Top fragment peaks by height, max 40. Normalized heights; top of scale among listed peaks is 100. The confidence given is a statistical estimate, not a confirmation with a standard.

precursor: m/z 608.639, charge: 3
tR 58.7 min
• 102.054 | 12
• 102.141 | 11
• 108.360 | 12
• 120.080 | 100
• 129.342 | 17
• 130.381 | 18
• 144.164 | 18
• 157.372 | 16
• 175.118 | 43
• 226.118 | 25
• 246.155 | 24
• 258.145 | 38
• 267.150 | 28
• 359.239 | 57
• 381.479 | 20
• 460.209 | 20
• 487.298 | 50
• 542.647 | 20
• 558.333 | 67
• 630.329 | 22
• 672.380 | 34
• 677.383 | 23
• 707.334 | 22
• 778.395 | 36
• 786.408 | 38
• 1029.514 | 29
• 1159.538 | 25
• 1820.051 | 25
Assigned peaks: y1+ +R = 175.118; y2+ +A = 246.155; y3+ +L = 359.239; y4+ +Q = 487.298; y5+ +A = 558.333; y6+ +N = 672.380; y7+ +N = 786.408; y9+ +NE = 1029.514; b3+ +SGI = 258.145; y10-NH3+ = 1159.538; b7-H2O+ = 630.329; imm E = 102.054; imm F = 120.080
Match: SGIATAFFNENNAQLAR - secure
Modified residues: none | Intensity explained: 63% | Backbone bonds with an ion: 9 of 16 | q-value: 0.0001 | Measured neutral mass: 1822.895 Da | Stretches of unproven order: S1-I3, A4-F8, N9-E10

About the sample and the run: The sample was taken from Arabidopsis thaliana. Experimental condition: material: seedlings; time: 1 week old; genotype: wild type; treatment: GFP-Trap pull-down; extract: GFP-Trap immunoprecipitate, on-bead digest. Protease used: trypsin. The fragmentation method was HCD, and the measurements were made on Orbitrap Eclipse.